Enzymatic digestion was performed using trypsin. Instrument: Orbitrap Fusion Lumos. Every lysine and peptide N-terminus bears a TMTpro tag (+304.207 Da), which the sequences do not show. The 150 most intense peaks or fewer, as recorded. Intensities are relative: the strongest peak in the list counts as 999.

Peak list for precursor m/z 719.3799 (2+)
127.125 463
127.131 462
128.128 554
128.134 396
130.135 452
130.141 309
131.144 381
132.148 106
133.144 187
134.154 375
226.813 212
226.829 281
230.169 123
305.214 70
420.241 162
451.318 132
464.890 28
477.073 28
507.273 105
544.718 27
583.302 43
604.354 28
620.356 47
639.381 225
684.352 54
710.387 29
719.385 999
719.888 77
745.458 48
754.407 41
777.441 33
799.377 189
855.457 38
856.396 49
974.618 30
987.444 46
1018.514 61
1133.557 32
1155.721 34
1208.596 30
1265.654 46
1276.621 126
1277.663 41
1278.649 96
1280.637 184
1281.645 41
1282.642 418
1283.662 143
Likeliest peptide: DYTDGMK
Confidence: firm
Modifications: only the fixed ones
Mass error: -1.0 ppm
Backbone bonds with an ion: 6 of 6
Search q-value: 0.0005
Precursor neutral mass: 1436.745 Da
Assignments: reporter ion 128.128; reporter ion 127.125; reporter ion 127.131; reporter ion 130.135; reporter ion 128.134; reporter ion 131.144; reporter ion 134.154; reporter ion 130.141; y3 639.381; b4 799.377; reporter ion 133.144; b1 420.241; y1 451.318; reporter ion 132.148; whole tag 305.214; y6 1018.514; b3 684.352; b5 856.396; b6 987.444; b2 583.302; y4 754.407; y5 855.457